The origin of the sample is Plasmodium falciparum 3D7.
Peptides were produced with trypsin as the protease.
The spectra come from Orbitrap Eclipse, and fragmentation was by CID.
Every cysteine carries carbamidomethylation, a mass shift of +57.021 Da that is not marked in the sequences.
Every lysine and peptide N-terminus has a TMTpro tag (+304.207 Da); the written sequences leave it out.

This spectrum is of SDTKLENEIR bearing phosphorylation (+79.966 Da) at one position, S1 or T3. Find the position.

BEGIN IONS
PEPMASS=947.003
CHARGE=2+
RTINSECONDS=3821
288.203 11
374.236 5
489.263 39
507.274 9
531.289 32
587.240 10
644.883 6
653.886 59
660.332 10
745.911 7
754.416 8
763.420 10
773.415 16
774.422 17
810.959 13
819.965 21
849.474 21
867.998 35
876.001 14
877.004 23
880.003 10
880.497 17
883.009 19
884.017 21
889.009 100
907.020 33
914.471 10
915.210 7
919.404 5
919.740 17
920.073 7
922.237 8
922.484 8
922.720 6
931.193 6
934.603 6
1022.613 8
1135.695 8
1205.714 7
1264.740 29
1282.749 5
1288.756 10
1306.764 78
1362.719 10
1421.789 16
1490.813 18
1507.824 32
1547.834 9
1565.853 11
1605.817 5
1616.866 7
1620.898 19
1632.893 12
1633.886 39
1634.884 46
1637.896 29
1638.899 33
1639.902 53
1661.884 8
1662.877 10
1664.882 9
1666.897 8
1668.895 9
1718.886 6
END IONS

The residue carrying it is S1: S[+79.9663]DTKLENEIR. Ion(s) y8^2+ at 653.886, y8 at 1306.764 and y9 at 1421.789: match for S1, no match for T3.

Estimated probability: 0.99
Identified fragments:
m/z 288.203: y2
m/z 489.263: b2-98
m/z 531.289: y4
m/z 587.240: b2
m/z 644.883: y8-18^2+
m/z 653.886: y8^2+
m/z 660.332: y5
m/z 754.416: b8-98^2+
m/z 773.415: y6
m/z 810.959: b9-98^2+
m/z 1022.613: b4-98
m/z 1135.695: b5-98
m/z 1205.714: y7
m/z 1264.740: b6-98
m/z 1288.756: y8-18
m/z 1306.764: y8
m/z 1362.719: b6
m/z 1421.789: y9
m/z 1507.824: b8-98
m/z 1620.898: b9-98
m/z 1718.886: b9